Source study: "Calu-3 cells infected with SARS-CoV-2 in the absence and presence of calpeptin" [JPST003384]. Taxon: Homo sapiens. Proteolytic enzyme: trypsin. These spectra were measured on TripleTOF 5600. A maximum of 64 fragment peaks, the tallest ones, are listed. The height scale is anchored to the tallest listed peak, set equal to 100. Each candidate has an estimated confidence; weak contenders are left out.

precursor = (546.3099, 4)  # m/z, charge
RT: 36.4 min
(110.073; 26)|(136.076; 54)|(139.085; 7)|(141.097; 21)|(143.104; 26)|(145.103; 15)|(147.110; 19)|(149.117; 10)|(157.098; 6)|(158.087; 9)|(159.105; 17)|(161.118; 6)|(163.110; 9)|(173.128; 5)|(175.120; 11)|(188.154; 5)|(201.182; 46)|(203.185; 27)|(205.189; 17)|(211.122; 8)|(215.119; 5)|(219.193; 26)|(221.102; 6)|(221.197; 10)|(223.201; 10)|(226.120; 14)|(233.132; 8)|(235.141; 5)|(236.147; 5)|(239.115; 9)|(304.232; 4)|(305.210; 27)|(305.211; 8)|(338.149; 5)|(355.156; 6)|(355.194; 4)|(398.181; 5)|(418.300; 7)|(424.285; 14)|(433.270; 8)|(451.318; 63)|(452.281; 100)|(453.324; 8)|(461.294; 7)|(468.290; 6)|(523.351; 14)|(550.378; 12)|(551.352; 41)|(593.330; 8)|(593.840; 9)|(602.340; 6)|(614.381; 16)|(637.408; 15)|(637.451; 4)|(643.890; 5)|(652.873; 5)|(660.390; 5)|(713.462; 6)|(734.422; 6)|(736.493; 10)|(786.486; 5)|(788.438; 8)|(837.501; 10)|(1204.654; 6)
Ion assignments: imm(H) at 110.073, cleaved tag at 305.211, a1 at 424.285, y1 at 451.318, b1 at 452.281, a2 at 523.351, y2 at 550.378, b2 at 551.352, y3 at 637.408, y4 at 736.493
Putative peptide: (itraq8)-FVPQEM(ox)GVHTVSVK(itraq8) [fairly confident]
Modified residues: an iTRAQ 8-plex tag on the N-terminus, oxidation on M6 and an iTRAQ 8-plex tag on K14
Chemical formula: C84[13C]14H160N24[15N]2O27S
Calculated mass: 2181.2077 Da
Share of listed intensity explained: 34%
Bonds covered: 6 of 13
Protein: Filamin-B (FLNB, O75369)
Order not shown by the fragments: P3-T10